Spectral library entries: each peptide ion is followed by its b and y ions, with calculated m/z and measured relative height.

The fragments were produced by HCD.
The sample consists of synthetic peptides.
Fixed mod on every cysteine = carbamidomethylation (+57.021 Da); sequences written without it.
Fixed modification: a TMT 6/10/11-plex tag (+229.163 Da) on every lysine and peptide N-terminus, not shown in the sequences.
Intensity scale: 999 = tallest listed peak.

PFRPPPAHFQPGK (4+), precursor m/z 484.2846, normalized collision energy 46
265.6786; 120 <y3++> / 315.6999; 170 <b3++> / 364.2263; 190 <b4++> / 376.2757; 599 <y1> / 412.7527; 200 <b5++> /
433.2972; 879 <y2> / 461.2790; 420 <b6++> / 474.2914; 190 <b2> / 496.7976; 829 <b7++> / 507.2901; 30 <y7++> /
530.3500; 999 <y3> / 565.3270; 220 <b8++> / 630.3925; 200 <b3> / 805.4769; 40 <y5> / 921.5508; 30 <b6> /
992.5879; 240 <b7>

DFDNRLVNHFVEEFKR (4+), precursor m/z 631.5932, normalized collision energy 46
175.1190; 899 <y1> / 266.6920; 40 <y2++> / 340.2263; 270 <y3++> / 345.1971; 879 <b1> / 346.2045; 100 <y6+++> /
404.7476; 250 <y4++> / 439.2219; 240 <b5++> / 440.9136; 20 <y8+++> / 447.5685; 20 <b9+++> / 469.2689; 40 <y5++> /
492.2656; 310 <b2> / 495.7639; 50 <b6++> / 518.8030; 90 <y6++> / 532.3768; 20 <y2> / 545.2982; 80 <b7++> /
592.3373; 150 <y7++> / 602.3196; 559 <b8++> / 607.2925; 999 <b3> / 639.6934; 90 <y13+++> / 660.8668; 90 <y8++> /
670.8491; 210 <b9++> / 679.4453; 50 <y3> / 717.8882; 80 <y9++> / 721.3354; 120 <b4> / 727.0585; 20 <y15+++> /
744.3833; 50 <b10++> / 767.4224; 50 <y10++> / 783.7512; 20 <b15+++> / 793.9175; 20 <b11++> / 808.4879; 40 <y4> /
823.9644; 30 <y11++> / 858.4388; 20 <b12++> / 922.9601; 20 <b13++> / 937.5305; 70 <y5> / 990.5206; 10 <b6> /
1036.5989; 70 <y6> / 1183.6672; 40 <y7> / 1203.6320; 30 <b8>

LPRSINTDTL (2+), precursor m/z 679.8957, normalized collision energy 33
132.1019; 20 <y1> / 233.1496; 80 <y2> / 343.2543; 210 <b1> / 398.7657; 20 <b5++> / 455.7872; 30 <b6++> /
506.3111; 30 <b7++> / 563.8245; 999 <b8++> / 614.3484; 180 <b9++> / 1016.5371; 100 <y9> / 1126.6418; 30 <b8>